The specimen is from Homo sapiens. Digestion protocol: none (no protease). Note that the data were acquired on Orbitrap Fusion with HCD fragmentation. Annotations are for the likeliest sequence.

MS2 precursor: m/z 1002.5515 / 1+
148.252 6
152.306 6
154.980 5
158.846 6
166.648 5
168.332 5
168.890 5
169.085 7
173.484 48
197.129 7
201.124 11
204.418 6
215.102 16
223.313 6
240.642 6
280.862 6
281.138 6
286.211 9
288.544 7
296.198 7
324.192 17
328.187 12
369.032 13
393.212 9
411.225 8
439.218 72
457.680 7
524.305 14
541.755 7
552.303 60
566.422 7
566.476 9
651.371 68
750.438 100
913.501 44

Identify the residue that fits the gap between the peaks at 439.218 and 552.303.
The gap is 113.085, which matches leucine or isoleucine (L/I), residue mass 113.084.

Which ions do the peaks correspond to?
a2 = 197.129, internal VD = 215.102, a3 = 296.198, b3 = 324.192, internal LVD = 328.187, a4 = 411.225, b4 = 439.218, a5 = 524.305, b5 = 552.303, b6 = 651.371, b7 = 750.438, b8 = 913.501

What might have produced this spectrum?
1) [-17.0265]-QLVDLVVYA - firm

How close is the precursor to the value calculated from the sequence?
The computed m/z is 1002.5506; the error is therefore +0.9 ppm.

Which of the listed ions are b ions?
b3, b4, b5, b6, b7 and b8.